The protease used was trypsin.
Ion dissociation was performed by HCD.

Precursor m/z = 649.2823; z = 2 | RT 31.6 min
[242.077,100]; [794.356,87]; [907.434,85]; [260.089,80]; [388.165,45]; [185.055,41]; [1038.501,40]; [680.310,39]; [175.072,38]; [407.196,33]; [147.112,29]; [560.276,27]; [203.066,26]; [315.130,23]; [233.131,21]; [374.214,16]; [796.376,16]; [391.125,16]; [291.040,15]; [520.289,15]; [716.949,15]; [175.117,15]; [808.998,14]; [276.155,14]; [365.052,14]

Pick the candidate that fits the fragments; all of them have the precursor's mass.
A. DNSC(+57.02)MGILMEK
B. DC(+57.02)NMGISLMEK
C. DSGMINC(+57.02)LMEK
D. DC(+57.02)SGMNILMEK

Choice C, DSGMINC(+57.02)LMEK. How many b and y ions does each candidate match? 4 for A, 4 for B, 10 for C and 5 for D.

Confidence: almost certain
Assigned peaks:
b3-H2O+	242.077
y6+	794.356
y7+	907.434
b3+	260.089
internal INC(+57.02)	388.165
b2-H2O+	185.055
y5+	680.310
a2+	175.072
y3+	407.196
y1+	147.112
b2+	203.066
b4+	391.125
y4+	520.289
y2+	276.155